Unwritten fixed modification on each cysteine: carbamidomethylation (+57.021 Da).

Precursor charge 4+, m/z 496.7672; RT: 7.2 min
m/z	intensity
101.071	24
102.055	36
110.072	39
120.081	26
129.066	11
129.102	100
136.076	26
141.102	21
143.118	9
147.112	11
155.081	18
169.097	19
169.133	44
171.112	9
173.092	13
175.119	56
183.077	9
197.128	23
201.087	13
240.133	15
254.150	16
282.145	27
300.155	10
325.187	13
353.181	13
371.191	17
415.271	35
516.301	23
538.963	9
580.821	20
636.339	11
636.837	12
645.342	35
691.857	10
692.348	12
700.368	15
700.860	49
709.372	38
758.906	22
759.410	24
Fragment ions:
- 175.119: y1 +R
- 415.271: y6²⁺
- 516.301: y8²⁺ +SD
- 580.821: y9²⁺ +E
- 645.342: y10²⁺ +E
- 709.372: y11²⁺ +Q
- 758.906: y12²⁺ +V
- 201.087: b2 +EA
- 300.155: b3 +V
- 371.191: b4 +A
- 636.339: y10-H2O²⁺
- 700.368: y11-H2O²⁺
- 700.860: y11-NH3²⁺
- 183.077: b2-H2O
- 282.145: b3-H2O
- 353.181: b4-H2O
- 102.055: a1
- 173.092: a2
- 141.102: int. AP-CO
- 143.118: int. AV-CO
- 169.097: int. AP
- 169.133: int. PV-CO
- 171.112: int. AV
- 197.128: int. PV
- 325.187: int. PVQ
- 101.071: imm. Q
- 636.837: y10-H2O²⁺+i
- 759.410: y12²⁺+i
Candidate: EAVAPVQEESDLEKKRR - 99%
PTMs: none
Formula: C83H142N26O30
Explained intensity: 69%
Backbone bonds with an ion: 10 of 16
Protein match: Cytoplasmic dynein 1 intermediate chain 2 (DYNC1I2, Q13409)
Residues: 42-58
Protein's organism: Homo sapiens
Observed mass: 1983.040 Da
Residues the ladder does not order: E1-A2, S10-D11, L12-R16

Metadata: The sample was obtained from Homo sapiens. The study maps proteome changes in primary human peripheral blood mononuclear cells upon inflammatory stimulation and subsequent dexamethasone treatment. This dataset holds the cytoplasmic protein fraction of untreated control cells from three donors, each analysed as four subsamples with two runs each. Recorded for this sample: material: peripheral blood mononuclear cells; treatment: untreated control; extract: cytoplasmic proteins; method: LC-MS/MS, Q Exactive. Proteins were proteolysed with trypsin. Precursors were fragmented using HCD.